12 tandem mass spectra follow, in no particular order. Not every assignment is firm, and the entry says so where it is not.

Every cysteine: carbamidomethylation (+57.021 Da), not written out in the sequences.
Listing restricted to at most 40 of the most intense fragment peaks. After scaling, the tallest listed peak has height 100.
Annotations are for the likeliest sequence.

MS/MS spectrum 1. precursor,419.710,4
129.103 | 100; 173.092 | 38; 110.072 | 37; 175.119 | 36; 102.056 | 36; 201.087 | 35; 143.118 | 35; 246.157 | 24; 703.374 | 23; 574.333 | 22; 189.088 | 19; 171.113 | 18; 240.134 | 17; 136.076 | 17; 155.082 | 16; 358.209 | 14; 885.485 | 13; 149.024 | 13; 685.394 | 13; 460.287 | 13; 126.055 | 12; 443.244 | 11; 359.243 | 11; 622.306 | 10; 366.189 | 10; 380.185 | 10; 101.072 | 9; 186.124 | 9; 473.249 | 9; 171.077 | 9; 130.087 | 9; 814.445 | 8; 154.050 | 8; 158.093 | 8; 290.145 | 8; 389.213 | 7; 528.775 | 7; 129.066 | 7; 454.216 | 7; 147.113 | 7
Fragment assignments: 175.119 (y1) | 246.157 (y2) | 359.243 (y3) | 460.287 (y4) | 574.333 (y5) | 703.374 (y6) | 173.092 (b3++) | 158.093 (y1-NH3) | 814.445 (y7-NH3) | 528.775 (y10-H2O++) | 189.088 (a2) | 101.072 (imm Q) | 102.056 (imm E)
Peptide: SEKQEEGGKENTLAR
Certainty: near certain
Matched intensity: 36% | Taxon: Neurospora crassa

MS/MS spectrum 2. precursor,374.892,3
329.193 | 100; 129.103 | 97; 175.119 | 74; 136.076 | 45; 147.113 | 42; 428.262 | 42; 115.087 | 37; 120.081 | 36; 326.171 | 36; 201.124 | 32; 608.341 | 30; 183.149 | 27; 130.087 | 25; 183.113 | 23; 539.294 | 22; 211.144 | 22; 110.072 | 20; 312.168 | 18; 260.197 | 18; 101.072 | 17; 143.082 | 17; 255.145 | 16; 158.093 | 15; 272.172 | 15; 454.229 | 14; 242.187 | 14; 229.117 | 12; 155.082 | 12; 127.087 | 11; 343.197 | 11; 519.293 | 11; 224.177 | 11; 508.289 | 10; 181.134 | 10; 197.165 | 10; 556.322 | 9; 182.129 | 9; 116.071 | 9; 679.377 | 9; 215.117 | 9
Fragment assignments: 175.119 (y1) | 272.172 (y2) | 329.193 (y3) | 428.262 (y4) | 556.322 (y5) | 242.187 (b2) | 158.093 (y1-NH3) | 255.145 (y2-NH3) | 312.168 (y3-NH3) | 539.294 (y5-NH3) | 224.177 (b2-H2O) | 326.171 (int(PLD)) | 454.229 (int(PLDQ)) | 101.072 (imm Q)
Peptide: KLPLDQVGPR
Certainty: near certain
Matched intensity: 40% | Taxon: Neurospora crassa

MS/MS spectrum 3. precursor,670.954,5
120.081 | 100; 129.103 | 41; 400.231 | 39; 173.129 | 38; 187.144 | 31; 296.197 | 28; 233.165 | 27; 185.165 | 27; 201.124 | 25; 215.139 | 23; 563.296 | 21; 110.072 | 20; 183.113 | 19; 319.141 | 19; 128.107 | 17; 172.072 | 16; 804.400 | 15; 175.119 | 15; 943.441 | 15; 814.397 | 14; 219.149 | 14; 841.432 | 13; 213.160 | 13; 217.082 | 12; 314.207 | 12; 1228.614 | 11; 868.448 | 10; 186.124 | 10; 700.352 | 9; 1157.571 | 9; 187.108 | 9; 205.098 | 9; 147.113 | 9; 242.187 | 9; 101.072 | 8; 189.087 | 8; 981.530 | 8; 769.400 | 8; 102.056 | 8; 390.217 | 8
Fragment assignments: 175.119 (y1) | 400.231 (y3) | 563.296 (y4) | 700.352 (y5) | 814.397 (y6) | 943.441 (y7) | 1157.571 (y9) | 1228.614 (y10) | 804.400 (y13++) | 868.448 (y14++) | 981.530 (y16++) | 201.124 (b2) | 314.207 (b3) | 183.113 (b2-H2O) | 296.197 (b3-H2O) | 173.129 (a2) | 172.072 (int(GN)) | 185.165 (int(LV-CO)) | 187.108 (int(VS)) | 187.144 (int(TL-CO)) | 189.087 (int(SE-CO)) | 205.098 (int(FG)) | 213.160 (int(LV)) | 215.139 (int(TL)) | 217.082 (int(SE)) | 242.187 (int(LK)) | 319.141 (int(FGN)) | 101.072 (imm Q) | 102.056 (imm E) | 110.072 (imm H) | 120.081 (imm F)
Peptide: VTLVFGNVSEEDVLLKHELATIENHYPQR
Certainty: very likely
Matched intensity: 80% | Taxon: Neurospora crassa

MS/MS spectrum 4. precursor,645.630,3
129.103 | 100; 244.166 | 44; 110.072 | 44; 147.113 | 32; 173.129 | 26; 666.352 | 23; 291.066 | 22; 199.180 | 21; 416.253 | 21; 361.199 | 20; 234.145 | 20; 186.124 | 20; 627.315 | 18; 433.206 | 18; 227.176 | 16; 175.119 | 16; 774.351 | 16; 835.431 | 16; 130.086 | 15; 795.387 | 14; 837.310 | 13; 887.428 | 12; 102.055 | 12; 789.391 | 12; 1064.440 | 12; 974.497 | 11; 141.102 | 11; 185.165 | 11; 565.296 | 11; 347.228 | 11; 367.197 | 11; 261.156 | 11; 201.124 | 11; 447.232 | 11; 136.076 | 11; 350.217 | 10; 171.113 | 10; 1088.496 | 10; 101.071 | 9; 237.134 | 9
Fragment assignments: 147.113 (y1) | 234.145 (y2) | 347.228 (y3) | 565.296 (y5) | 666.352 (y6) | 795.387 (y7) | 350.217 (b3) | 129.103 (y1-H2O) | 130.086 (y1-NH3) | 185.165 (a2) | 102.055 (imm E) | 110.072 (imm H)
Peptide: LVHSNSNSDDAETSMISK
Certainty: very likely
Matched intensity: 41% | Taxon: Neurospora crassa

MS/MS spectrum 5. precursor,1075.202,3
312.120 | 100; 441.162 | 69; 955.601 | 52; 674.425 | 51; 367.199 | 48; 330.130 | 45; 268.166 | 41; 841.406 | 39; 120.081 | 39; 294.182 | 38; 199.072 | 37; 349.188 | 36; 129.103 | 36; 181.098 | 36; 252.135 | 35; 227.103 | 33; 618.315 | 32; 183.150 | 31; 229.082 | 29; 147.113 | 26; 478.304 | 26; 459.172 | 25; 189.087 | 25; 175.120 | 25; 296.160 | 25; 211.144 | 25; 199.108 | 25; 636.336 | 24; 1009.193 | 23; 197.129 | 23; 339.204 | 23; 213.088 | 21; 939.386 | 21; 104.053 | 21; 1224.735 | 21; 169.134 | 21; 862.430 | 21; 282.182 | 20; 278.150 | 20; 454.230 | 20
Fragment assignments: 147.113 (y1) | 294.182 (y2) | 478.304 (y4) | 674.425 (y6) | 955.601 (y9) | 1224.735 (y12) | 229.082 (b2) | 330.130 (b3) | 459.172 (b4) | 129.103 (y1-H2O) | 312.120 (b3-H2O) | 441.162 (b4-H2O) | 268.166 (int(APV)) | 278.150 (int(PPT-H2O)) | 282.182 (int(API)) | 296.160 (int(PPT)) | 339.204 (int(APVA)) | 367.199 (int(PPTA)) | 120.081 (imm F)
Peptide: (ac)-ADTEQPPTAPTAPEPTTAT(ph)PTAPIAPVAIFK
Certainty: toss-up
Alternatives: (ac)-ADTEQPPT(ph)APTAPEPTTATPTAPIAPVAIFK [long shot]; (ac)-ADTEQPPTAPTAPEPTT(ph)ATPTAPIAPVAIFK [long shot]; (ac)-ADTEQPPTAPT(ph)APEPTTATPTAPIAPVAIFK [long shot]

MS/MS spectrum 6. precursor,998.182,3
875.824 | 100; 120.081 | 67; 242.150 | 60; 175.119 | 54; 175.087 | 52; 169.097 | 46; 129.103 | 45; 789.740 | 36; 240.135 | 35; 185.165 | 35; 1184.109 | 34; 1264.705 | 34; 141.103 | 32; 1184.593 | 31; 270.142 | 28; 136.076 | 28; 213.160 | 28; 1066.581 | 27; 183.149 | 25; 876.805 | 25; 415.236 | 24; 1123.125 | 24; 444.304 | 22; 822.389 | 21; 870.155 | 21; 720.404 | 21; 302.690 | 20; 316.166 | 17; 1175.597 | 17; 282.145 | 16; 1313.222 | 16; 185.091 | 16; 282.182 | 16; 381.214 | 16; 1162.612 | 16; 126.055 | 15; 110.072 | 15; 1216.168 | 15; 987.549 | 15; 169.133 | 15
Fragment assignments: 175.119 (y1) | 444.304 (y3) | 987.549 (y19++) | 1066.581 (y21++) | 1123.125 (y22++) | 1216.168 (y24++) | 1264.705 (y25++) | 1313.222 (y26++) | 875.824 (y26+++) | 270.142 (b3-H3PO4) | 282.145 (int(PPS)) | 381.214 (int(PPSV)) | 136.076 (imm Y)
Peptide: SS(ph)IPPSVLSATTAIAAGTPGVYKPSDLRR
Certainty: toss-up
Alternatives: S(ph)SIPPSVLSATTAIAAGTPGVYKPSDLRR [toss-up]
Taxon: Neurospora crassa

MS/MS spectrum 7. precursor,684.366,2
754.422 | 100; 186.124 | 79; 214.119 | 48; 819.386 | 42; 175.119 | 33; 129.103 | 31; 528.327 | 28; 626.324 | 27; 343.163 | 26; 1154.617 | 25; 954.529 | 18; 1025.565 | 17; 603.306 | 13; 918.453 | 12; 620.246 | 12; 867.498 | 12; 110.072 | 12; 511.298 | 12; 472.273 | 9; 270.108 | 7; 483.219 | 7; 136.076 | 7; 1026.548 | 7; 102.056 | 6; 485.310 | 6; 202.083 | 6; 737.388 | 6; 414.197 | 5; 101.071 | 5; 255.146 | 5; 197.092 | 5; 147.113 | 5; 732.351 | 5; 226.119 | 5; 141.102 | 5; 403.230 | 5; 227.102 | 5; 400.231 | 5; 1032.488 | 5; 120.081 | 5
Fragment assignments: 147.113 (y1) | 528.327 (y4) | 754.422 (y6) | 867.498 (y7) | 954.529 (y8) | 1025.565 (y9) | 1154.617 (y10) | 214.119 (b2) | 343.163 (b3) | 414.197 (b4) | 129.103 (y1-H2O) | 511.298 (y4-NH3) | 737.388 (y6-NH3) | 197.092 (b2-NH3) | 483.219 (b5-H2O) | 186.124 (a2) | 226.119 (int(PQ)) | 227.102 (int(PE)) | 101.071 (imm Q) | 102.056 (imm E)
Peptide: NVEASIPEPQRK
Certainty: near certain
Matched intensity: 66% | Taxon: Neurospora crassa

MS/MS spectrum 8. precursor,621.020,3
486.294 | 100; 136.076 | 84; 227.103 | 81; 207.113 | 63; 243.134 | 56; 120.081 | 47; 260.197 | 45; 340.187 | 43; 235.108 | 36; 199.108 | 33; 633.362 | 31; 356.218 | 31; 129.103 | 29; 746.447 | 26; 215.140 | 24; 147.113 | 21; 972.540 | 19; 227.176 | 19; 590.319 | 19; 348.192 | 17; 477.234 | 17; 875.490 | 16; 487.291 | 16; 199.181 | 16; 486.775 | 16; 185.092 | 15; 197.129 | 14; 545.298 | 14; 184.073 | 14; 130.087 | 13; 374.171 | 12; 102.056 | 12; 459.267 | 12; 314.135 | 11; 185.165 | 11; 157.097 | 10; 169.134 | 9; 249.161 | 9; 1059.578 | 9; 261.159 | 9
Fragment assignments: 147.113 (y1) | 260.197 (y2) | 486.294 (y4) | 633.362 (y5) | 746.447 (y6) | 875.490 (y7) | 972.540 (y8) | 486.775 (y8++) | 1059.578 (y9) | 235.108 (b2) | 348.192 (b3) | 477.234 (b4) | 590.319 (b5) | 129.103 (y1-H2O) | 130.087 (y1-NH3) | 207.113 (a2) | 157.097 (int(SP-CO)) | 185.092 (int(SP)) | 199.108 (int(PE-CO)) | 199.181 (int(LL-CO)) | 215.140 (int(LE-CO)) | 227.103 (int(PE)) | 227.176 (int(LL)) | 243.134 (int(LE)) | 261.159 (int(LF)) | 314.135 (int(SPE)) | 340.187 (int(PEL)) | 356.218 (int(LEL)) | 374.171 (int(FPE)) | 102.056 (imm E) | 120.081 (imm F) | 136.076 (imm Y)
Peptide: AYLELLVSPELFPEIK
Certainty: near certain
Matched intensity: 91% | Taxon: Neurospora crassa

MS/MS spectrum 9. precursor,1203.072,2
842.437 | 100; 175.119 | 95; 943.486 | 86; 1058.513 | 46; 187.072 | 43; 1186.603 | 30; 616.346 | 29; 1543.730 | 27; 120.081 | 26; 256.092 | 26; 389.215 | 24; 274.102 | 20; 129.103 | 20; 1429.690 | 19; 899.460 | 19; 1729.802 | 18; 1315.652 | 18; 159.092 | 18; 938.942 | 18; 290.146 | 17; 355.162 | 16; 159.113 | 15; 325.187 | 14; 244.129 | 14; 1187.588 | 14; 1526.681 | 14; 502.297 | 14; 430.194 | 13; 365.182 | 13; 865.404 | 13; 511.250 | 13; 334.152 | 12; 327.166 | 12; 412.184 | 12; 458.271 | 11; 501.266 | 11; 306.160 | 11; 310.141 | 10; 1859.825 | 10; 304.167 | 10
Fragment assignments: 175.119 (y1) | 290.146 (y2) | 389.215 (y3) | 502.297 (y4) | 616.346 (y5) | 842.437 (y7) | 943.486 (y8) | 1058.513 (y9) | 1186.603 (y10) | 1315.652 (y11) | 1429.690 (y12) | 1543.730 (y13) | 1729.802 (y14) | 865.404 (y14++) | 938.942 (y15++) | 187.072 (b2) | 274.102 (b3) | 430.194 (b5) | 256.092 (b3-H2O) | 355.162 (b4-H2O) | 412.184 (b5-H2O) | 511.250 (b6-H2O) | 244.129 (int(KD)) | 304.167 (int(GVF)) | 120.081 (imm F) | 159.092 (imm W)
Peptide: GESVGVFWNNEKDTPENIVDR
Certainty: near certain
Matched intensity: 80% | Taxon: Neurospora crassa

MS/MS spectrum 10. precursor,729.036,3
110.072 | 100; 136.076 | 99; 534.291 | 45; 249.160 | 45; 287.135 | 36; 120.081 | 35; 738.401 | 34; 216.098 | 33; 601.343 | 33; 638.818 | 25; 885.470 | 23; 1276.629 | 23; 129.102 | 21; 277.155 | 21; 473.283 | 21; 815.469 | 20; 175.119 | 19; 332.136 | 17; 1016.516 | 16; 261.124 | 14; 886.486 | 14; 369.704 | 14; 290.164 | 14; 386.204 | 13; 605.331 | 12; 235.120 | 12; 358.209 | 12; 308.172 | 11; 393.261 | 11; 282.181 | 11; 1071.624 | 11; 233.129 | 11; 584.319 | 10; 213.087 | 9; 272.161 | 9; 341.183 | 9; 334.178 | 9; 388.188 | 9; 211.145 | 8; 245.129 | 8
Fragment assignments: 175.119 (y1) | 473.283 (y4) | 601.343 (y5) | 738.401 (y6) | 369.704 (y6++) | 885.470 (y7) | 1016.516 (y8) | 1276.629 (y10) | 638.818 (y10++) | 277.155 (b2) | 584.319 (y5-NH3) | 249.160 (a2) | 213.087 (int(PD)) | 233.129 (int(PY-CO)) | 235.120 (int(HP)) | 261.124 (int(PY)) | 308.172 (int(GLH)) | 110.072 (imm H) | 120.081 (imm F) | 136.076 (imm Y)
Peptide: YLLGLHPDPYMFHQANLR
Certainty: very likely
Matched intensity: 64% | Taxon: Neurospora crassa

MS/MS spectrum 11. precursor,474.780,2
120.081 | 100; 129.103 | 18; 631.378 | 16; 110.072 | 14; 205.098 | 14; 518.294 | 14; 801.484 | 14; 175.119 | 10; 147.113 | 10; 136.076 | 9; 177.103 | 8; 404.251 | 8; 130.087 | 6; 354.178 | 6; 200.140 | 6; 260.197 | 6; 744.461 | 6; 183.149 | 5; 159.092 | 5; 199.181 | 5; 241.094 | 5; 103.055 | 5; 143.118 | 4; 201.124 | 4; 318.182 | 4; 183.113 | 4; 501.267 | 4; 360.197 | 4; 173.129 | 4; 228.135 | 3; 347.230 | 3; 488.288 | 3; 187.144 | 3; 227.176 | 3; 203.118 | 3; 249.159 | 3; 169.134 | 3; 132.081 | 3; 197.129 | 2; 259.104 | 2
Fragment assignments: 147.113 (y1) | 260.197 (y2) | 347.230 (y3) | 404.251 (y4) | 518.294 (y5) | 631.378 (y6) | 744.461 (y7) | 801.484 (y8) | 205.098 (b2) | 318.182 (b3) | 129.103 (y1-H2O) | 130.087 (y1-NH3) | 501.267 (y5-NH3) | 177.103 (a2) | 173.129 (int(SL-CO)) | 183.113 (int(SL-H2O)) | 199.181 (int(LL-CO)) | 200.140 (int(LN-CO)) | 201.124 (int(SL)) | 227.176 (int(LL)) | 228.135 (int(LN)) | 241.094 (int(NGS-H2O)) | 259.104 (int(NGS)) | 120.081 (imm F)
Peptide: FGLLNGSLK
Certainty: near certain
Matched intensity: 76% | Taxon: Neurospora crassa

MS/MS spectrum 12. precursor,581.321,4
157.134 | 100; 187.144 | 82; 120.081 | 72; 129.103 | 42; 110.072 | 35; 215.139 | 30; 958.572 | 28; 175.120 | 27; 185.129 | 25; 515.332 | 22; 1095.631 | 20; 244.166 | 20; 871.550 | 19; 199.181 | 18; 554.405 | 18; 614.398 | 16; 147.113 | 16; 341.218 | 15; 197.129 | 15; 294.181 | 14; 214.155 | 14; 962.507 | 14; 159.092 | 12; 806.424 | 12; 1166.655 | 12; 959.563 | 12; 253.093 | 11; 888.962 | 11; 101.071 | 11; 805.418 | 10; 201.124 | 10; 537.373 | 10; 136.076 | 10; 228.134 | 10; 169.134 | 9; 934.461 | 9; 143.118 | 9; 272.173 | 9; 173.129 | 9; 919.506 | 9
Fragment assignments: 175.120 (y1) | 515.332 (y4) | 614.398 (y5) | 871.550 (y8) | 958.572 (y9) | 1095.631 (y10) | 1166.655 (y11) | 888.962 (y16++) | 962.507 (y17++) | 185.129 (b2) | 157.134 (a2) | 173.129 (int(SL-CO)) | 187.144 (int(IT-CO)) | 197.129 (int(IT-H2O)) | 201.124 (int(SL)) | 215.139 (int(IT)) | 228.134 (int(NI)) | 253.093 (int(HD)) | 341.218 (int(NIL)) | 110.072 (imm H) | 120.081 (imm F)
Peptide: AITLFTEHDKAHSGSLVNILR
Certainty: near certain
Matched intensity: 69% | Taxon: Neurospora crassa

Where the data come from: Organism(s): Neurospora crassa. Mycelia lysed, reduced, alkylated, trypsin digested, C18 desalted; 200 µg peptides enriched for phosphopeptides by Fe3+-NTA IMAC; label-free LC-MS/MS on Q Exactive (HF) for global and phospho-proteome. Peptides were produced with trypsin as the protease.